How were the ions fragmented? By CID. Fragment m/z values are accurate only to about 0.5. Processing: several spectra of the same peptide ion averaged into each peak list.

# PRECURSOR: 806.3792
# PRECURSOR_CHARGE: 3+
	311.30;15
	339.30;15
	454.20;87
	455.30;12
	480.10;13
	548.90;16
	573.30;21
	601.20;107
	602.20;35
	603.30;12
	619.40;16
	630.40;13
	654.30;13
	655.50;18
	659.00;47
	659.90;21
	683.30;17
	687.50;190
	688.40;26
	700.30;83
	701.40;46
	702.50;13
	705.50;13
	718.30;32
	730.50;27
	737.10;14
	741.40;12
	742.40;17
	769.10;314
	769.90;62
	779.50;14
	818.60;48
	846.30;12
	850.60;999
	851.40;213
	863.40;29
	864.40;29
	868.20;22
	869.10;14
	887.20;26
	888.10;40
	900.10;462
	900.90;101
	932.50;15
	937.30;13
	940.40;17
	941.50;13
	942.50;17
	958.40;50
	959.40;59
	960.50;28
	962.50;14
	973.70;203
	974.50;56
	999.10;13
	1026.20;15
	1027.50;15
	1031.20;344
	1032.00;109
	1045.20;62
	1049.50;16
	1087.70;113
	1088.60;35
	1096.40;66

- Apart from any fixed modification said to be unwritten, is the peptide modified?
  Yes, it has oxidation on M15.

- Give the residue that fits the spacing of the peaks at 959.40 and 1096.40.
  The difference is 137.00, which corresponds to histidine (H), residue mass 137.06.

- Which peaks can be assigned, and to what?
  y8 at 959.40; y9 +H at 1096.40; y11^2 +GY at 659.00; y12^2 +G at 687.50; y13^2 +Y at 769.10; y14^2 +Y at 850.60; y15^2 +V at 900.10; y16^2 +F at 973.70; y17^2 +D at 1031.20; y18^2 +I at 1087.70; b6 at 718.30; b4-18 at 454.20; b5-18 at 601.20; b6-18 at 700.30; b7-18 at 863.40; b4-18 M+1 at 455.30; y8 M+1 at 960.50

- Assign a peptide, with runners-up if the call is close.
  ENIDFVYYGGYHPEM[Oxidation]GQILR (99%)